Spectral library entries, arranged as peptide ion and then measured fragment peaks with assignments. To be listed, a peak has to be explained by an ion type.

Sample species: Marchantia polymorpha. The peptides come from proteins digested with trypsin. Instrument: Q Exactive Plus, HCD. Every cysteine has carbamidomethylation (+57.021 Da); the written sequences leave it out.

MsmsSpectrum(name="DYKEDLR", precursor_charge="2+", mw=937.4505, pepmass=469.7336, mz_array=[102.056, 112.087, 136.076, 175.119, 251.103, 279.098, 288.203, 330.687, 403.230, 412.219, 460.727, 461.225, 532.272, 643.342, 660.368], intensity_array=[10, 4, 23, 28, 100, 39, 18, 24, 18, 26, 5, 5, 15, 2, 63], assignment=["immonium E", "immonium R-NH3", "immonium Y", "y(1)", "a(2)", "b(2)", "y(2)", "y(5)++", "y(3)", "y(6)++", "p-H2O++", "p-H2O++ iso1", "y(4)", "y(5)-NH3", "y(5)"])
ID confidence: secure

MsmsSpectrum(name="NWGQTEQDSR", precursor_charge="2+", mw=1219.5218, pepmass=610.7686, mz_array=[159.091, 175.119, 262.150, 273.134, 283.114, 284.101, 301.128, 358.148, 634.283, 735.319, 863.376, 920.407], intensity_array=[15, 21, 23, 77, 7, 8, 22, 6, 9, 21, 11, 100], assignment=["immonium W", "y(1)", "y(2)", "a(2)", "b(2)-H2O", "b(2)-NH3", "b(2)", "b(3)", "y(5)", "y(6)", "y(7)", "y(8)"])
ID confidence: secure

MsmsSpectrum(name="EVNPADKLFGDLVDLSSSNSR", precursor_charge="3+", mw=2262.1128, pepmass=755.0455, mz_array=[102.055, 120.081, 175.118, 201.123, 211.107, 212.102, 229.118, 284.123, 320.124, 325.150, 328.186, 343.161, 376.192, 412.219, 463.225, 525.304, 536.282, 550.257, 593.790, 637.289, 672.372, 750.372, 847.388, 849.447, 865.399, 867.451, 960.985, 964.467, 1018.010, 1071.544, 1077.553, 1168.559, 1186.572, 1249.599, 1299.663, 1396.674, 1509.755], intensity_array=[7, 14, 5, 52, 15, 4, 23, 7, 6, 19, 5, 13, 6, 9, 13, 5, 4, 36, 8, 79, 6, 37, 5, 8, 100, 7, 22, 30, 11, 6, 6, 13, 14, 10, 4, 8, 4], assignment=["a(1)", "immonium F", "y(1)", "a(2)", "b(2)-H2O", "int(NP)", "b(2)", "int(PAD)", "int(FGD)", "b(3)-H2O", "int(DLV)", "b(3)", "y(3)", "int(PADK)", "y(4)", "int(PADKL)", "b(10)++", "y(5)", "b(11)++", "y(6)", "int(PADKLF)", "y(7)", "y(8)-H2O", "b(8)-H2O", "y(8)", "b(8)", "y(18)++", "y(9)", "y(19)++", "b(10)", "y(10)", "b(11)-H2O", "b(11)", "y(12)", "b(12)", "y(13)", "y(14)"])
ID confidence: secure

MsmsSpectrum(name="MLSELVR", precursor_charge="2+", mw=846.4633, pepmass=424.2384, mz_array=[102.055, 104.053, 112.087, 158.092, 175.119, 183.112, 201.123, 217.081, 217.137, 245.132, 257.160, 330.167, 370.244, 387.272, 516.313, 603.345, 716.429], intensity_array=[4, 31, 4, 4, 23, 5, 4, 3, 78, 9, 4, 5, 4, 9, 7, 100, 27], assignment=["immonium E", "immonium M", "immonium R-NH3", "y(1)-NH3", "y(1)", "int(LS-H2O)", "int(LS)", "int(SE)", "a(2)", "b(2)", "y(2)-NH3", "int(LSE)", "y(3)-NH3", "y(3)", "y(4)", "y(5)", "y(6)"])
ID confidence: secure

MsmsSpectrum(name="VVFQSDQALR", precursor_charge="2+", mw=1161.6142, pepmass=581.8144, mz_array=[101.071, 120.081, 171.149, 175.119, 199.144, 219.148, 247.144, 248.138, 276.133, 288.201, 346.212, 359.239, 363.168, 400.204, 473.743, 474.229, 482.744, 487.299, 602.326, 689.356, 799.397, 800.385, 817.414, 947.449, 964.481], intensity_array=[5, 64, 88, 14, 61, 5, 5, 3, 27, 5, 5, 6, 3, 7, 7, 5, 10, 19, 12, 82, 6, 14, 42, 4, 100], assignment=["immonium Q", "immonium F", "a(2)", "y(1)", "b(2)", "int(VF-CO)", "int(VF)", "int(FQ-CO)", "int(FQ)", "y(2)", "b(3)", "y(3)", "int(FQS)", "y(7)-H2O++", "y(8)-H2O++", "y(8)-NH3++", "y(8)++", "y(4)", "y(5)", "y(6)", "y(7)-H2O", "y(7)-NH3", "y(7)", "y(8)-NH3", "y(8)"])
ID confidence: secure